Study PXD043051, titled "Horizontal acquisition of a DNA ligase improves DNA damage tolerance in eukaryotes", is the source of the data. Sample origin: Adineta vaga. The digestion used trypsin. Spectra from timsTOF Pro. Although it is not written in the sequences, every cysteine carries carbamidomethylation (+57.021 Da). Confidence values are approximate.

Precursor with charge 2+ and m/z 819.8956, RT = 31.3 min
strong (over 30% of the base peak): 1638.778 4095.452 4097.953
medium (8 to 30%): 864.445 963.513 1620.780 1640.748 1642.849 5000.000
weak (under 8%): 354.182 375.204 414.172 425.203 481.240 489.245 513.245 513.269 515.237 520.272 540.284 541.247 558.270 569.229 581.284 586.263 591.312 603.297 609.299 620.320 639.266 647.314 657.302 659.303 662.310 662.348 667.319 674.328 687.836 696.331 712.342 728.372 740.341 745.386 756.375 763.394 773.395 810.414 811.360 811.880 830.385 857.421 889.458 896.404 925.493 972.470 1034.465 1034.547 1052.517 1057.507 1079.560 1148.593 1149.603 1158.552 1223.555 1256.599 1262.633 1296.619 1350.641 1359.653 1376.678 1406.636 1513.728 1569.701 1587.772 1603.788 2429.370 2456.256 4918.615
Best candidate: TLEHTNIYGSSNFR
Reliability: 0.90
Next best: none
Share of listed intensity explained: 29%
Protein: Polypeptide N-acetylgalactosaminyltransferase (EDS130_LOCUS5447, A0A813TF02)
Residues the ladder does not order: T1-H4, G9-N12, F13-R14
Marked peaks: {"prec": 1638.778, "y7": 830.385, "y12-H2O": 1406.636, "y10": 1158.552, "y6": 667.319, "b12 2+": 659.303, "y9": 1057.507, "b6": 696.331, "b4": 481.240, "b8": 972.470}
Looks chimeric with: FINNNAVTTAAGNTTK/2 at m/z 818.92, with b3 375.204, b4 489.245, y5 520.272, y6 591.312, y7 662.348, b6 674.328, y8 763.394, b7 773.395, y9 864.445, y10 963.513, y11 1034.547, y12 1148.593, y13 1262.633, y14 1376.678